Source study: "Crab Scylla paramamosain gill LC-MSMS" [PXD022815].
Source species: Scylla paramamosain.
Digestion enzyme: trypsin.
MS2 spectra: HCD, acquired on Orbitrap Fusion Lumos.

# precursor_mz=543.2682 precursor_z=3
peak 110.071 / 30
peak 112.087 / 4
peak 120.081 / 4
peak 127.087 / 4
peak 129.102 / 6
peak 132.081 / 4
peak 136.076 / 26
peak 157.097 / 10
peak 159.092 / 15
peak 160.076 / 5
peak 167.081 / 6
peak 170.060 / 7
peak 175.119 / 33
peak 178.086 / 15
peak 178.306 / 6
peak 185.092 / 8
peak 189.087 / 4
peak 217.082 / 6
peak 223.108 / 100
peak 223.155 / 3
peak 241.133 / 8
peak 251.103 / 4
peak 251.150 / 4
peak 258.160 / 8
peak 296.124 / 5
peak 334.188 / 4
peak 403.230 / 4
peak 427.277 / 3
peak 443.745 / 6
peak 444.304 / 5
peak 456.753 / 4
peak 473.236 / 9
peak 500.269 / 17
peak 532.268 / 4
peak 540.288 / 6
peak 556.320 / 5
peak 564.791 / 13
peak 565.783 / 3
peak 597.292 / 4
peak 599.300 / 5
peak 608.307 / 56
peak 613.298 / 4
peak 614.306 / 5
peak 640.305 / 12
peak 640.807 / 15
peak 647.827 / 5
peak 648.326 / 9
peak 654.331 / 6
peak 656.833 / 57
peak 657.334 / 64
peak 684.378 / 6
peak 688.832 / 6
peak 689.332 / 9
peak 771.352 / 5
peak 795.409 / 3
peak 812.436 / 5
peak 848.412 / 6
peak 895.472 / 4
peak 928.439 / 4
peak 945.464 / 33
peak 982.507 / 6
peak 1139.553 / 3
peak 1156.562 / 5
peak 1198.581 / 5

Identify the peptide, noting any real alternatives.
WVM[Oxidation]LHPGHNHLDR
Confidence: near certain

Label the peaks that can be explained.
945.464 -> y8+; 175.119 -> y1+; 110.071 -> imm(H); 159.092 -> imm(W); 473.236 -> y8++; 258.160 -> a2+; 540.288 -> y4+; 654.331 -> y5+; 848.412 -> y7+; 403.230 -> y3+; 928.439 -> y8-NH3+; 112.087 -> imm(R-NH3)

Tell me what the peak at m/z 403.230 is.
The signal at m/z 403.230 is annotated y3+: the last 3 residues (LDR), charge 1+.

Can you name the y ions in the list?
y1, y3, y4, y5, y7 and y8.

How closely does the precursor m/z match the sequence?
The m/z calculates to 543.2685, so the error is -0.6 ppm.